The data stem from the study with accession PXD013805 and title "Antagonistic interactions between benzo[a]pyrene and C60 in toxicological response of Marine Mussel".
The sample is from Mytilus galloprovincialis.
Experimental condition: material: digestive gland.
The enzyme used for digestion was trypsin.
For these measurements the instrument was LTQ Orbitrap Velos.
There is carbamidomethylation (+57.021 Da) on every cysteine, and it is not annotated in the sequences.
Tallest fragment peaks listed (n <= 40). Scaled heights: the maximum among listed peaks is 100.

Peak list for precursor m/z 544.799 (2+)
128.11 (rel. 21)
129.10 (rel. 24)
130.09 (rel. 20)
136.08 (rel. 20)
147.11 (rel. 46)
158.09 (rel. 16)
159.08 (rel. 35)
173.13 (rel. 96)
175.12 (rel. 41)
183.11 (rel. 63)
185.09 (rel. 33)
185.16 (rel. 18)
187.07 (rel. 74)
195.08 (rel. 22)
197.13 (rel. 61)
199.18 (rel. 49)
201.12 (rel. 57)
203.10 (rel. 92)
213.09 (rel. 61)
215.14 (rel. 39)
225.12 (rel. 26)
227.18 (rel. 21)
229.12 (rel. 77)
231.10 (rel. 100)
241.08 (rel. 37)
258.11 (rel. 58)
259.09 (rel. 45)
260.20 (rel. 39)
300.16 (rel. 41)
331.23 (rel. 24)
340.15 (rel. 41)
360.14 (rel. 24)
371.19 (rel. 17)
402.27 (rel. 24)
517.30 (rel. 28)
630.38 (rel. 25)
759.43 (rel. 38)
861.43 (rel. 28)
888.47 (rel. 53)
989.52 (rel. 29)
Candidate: VTEEIDAAIK - confident
Formula: C47H81N11O18
Theoretical neutral mass: 1087.5761 Da
Share of listed intensity explained: 42%
Bond coverage: 9 of 9
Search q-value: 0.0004
Source protein: Formimidoyltransferase-cyclodeaminase (MGAL_10B006279, A0A8B6BG81)
Residues: 553-562
Measured neutral mass: 1087.583 Da
Order not shown by the fragments: none
Fragment matches: 173.13 a2, 183.11 b2-18, 258.11 int(DAA), 201.12 b2, 888.47 y8, 147.11 y1, 300.16 int(IDA), 260.20 y2, 759.43 y7, 989.52 y9, 517.30 y5, 630.38 y6, 360.14 int(TEE), 402.27 y4, 331.23 y3, 129.10 y1-18, 130.09 y1-17, 371.19 int(IDAA)